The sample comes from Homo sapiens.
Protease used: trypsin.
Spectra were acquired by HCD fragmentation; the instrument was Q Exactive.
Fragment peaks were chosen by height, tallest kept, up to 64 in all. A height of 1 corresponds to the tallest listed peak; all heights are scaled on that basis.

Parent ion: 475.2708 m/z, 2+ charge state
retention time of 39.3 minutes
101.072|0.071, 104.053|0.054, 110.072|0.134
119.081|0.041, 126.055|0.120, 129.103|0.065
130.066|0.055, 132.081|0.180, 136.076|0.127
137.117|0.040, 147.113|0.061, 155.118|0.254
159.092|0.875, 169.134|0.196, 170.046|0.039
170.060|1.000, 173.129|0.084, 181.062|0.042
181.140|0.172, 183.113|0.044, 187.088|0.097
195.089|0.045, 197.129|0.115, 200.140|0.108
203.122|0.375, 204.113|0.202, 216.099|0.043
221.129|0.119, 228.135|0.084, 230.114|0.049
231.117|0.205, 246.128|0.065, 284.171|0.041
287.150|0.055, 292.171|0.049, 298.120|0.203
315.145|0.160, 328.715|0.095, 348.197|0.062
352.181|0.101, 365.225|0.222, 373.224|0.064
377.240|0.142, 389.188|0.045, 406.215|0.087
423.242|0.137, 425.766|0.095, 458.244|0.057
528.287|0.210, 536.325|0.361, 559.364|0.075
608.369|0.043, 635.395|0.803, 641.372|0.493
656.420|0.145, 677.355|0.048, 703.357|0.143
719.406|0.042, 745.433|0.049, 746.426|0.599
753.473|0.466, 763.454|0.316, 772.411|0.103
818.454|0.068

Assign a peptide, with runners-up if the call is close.
- WQVINQR[+6.0201] (near certain)

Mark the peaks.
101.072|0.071 imm(Q), 104.053|0.054 unassigned, 110.072|0.134 unassigned
119.081|0.041 unassigned, 126.055|0.120 unassigned, 129.103|0.065 unassigned
130.066|0.055 unassigned, 132.081|0.180 unassigned, 136.076|0.127 unassigned
137.117|0.040 unassigned, 147.113|0.061 unassigned, 155.118|0.254 unassigned
159.092|0.875 imm(W), 169.134|0.196 unassigned, 170.046|0.039 unassigned
170.060|1.000 unassigned, 173.129|0.084 unassigned, 181.062|0.042 unassigned
181.140|0.172 y1, 183.113|0.044 unassigned, 187.088|0.097 unassigned
195.089|0.045 unassigned, 197.129|0.115 unassigned, 200.140|0.108 unassigned
203.122|0.375 unassigned, 204.113|0.202 unassigned, 216.099|0.043 unassigned
221.129|0.119 unassigned, 228.135|0.084 unassigned, 230.114|0.049 unassigned
231.117|0.205 unassigned, 246.128|0.065 unassigned, 284.171|0.041 unassigned
287.150|0.055 a2, 292.171|0.049 y2-NH3, 298.120|0.203 b2-NH3
315.145|0.160 b2, 328.715|0.095 unassigned, 348.197|0.062 unassigned
352.181|0.101 unassigned, 365.225|0.222 unassigned, 373.224|0.064 unassigned
377.240|0.142 unassigned, 389.188|0.045 unassigned, 406.215|0.087 y3-NH3
423.242|0.137 y3, 425.766|0.095 unassigned, 458.244|0.057 unassigned
528.287|0.210 unassigned, 536.325|0.361 y4, 559.364|0.075 unassigned
608.369|0.043 unassigned, 635.395|0.803 y5, 641.372|0.493 unassigned
656.420|0.145 unassigned, 677.355|0.048 unassigned, 703.357|0.143 unassigned
719.406|0.042 unassigned, 745.433|0.049 unassigned, 746.426|0.599 y6-NH3
753.473|0.466 unassigned, 763.454|0.316 y6, 772.411|0.103 unassigned
818.454|0.068 unassigned

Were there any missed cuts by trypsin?
Missed cleavages: none.

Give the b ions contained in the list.
b2.